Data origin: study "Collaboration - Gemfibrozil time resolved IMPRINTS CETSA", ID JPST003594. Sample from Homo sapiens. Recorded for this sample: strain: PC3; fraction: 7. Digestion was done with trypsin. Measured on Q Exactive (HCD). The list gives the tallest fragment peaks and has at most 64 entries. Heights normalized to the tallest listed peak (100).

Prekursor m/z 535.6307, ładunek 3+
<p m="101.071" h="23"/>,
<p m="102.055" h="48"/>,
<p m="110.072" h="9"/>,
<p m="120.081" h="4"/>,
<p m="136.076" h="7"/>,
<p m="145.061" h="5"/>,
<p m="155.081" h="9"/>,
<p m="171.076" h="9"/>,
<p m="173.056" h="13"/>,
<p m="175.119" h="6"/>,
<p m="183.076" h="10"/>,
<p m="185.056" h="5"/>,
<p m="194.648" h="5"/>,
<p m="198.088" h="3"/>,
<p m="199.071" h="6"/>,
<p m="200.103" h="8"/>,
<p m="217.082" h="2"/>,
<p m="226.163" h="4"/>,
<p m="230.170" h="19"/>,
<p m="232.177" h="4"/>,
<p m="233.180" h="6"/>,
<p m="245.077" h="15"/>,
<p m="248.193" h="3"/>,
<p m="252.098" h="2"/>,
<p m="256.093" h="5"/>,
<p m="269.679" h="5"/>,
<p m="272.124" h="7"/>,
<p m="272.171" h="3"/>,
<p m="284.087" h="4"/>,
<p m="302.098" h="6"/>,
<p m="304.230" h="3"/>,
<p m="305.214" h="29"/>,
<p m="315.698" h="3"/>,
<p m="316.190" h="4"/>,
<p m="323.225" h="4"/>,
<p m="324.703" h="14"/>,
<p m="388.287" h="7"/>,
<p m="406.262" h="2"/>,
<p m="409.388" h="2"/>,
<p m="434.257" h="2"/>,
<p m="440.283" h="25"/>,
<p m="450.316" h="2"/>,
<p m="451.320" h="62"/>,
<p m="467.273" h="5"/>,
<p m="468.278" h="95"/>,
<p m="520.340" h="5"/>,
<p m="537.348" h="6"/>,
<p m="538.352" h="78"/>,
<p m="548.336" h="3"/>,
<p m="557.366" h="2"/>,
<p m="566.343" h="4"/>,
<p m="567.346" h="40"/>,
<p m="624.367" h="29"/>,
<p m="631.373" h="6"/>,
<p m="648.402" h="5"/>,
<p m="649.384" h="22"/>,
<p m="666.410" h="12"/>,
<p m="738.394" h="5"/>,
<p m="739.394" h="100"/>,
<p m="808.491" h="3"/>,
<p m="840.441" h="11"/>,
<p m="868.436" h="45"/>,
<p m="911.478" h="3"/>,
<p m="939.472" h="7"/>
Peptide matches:
  [TMTpro]-YVGDEAQSK[TMTpro] | 99%
PTMs: a TMTpro tag on the N-terminus and a TMTpro tag on K9
Elemental formula: C58[13C]14H115N13[15N]4O23
Precursor mass error: -0.0 ppm
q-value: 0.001
Observed mass: 1603.870 Da
Cleavage: one end was not made by the enzyme
Order not shown by the fragments: none
Annotation: 451.32 (y1) | 226.16 (y1 2+) | 538.35 (y2) | 269.68 (y2 2+) | 666.41 (y3) | 468.28 (b1) | 567.35 (b2) | 624.37 (b3) | 739.39 (b4) | 868.44 (b5) | 939.47 (b6) | 520.34 (y2-H2O) | 648.40 (y3-H2O) | 649.38 (y3-NH3) | 324.70 (y3-H2O 2+) | 440.28 (a1) | 840.44 (a5) | 911.48 (a6) | 145.06 (internal GD-CO) | 173.06 (internal GD) | 200.10 (internal AQ) | 217.08 (internal DE-CO) | 245.08 (internal DE) | 272.12 (internal VGD) | 284.09 (internal GDE-H2O) | 302.10 (internal GDE) | 101.07 (imm Q) | 102.06 (imm E) | 136.08 (imm Y) | 305.21 (cleaved tag)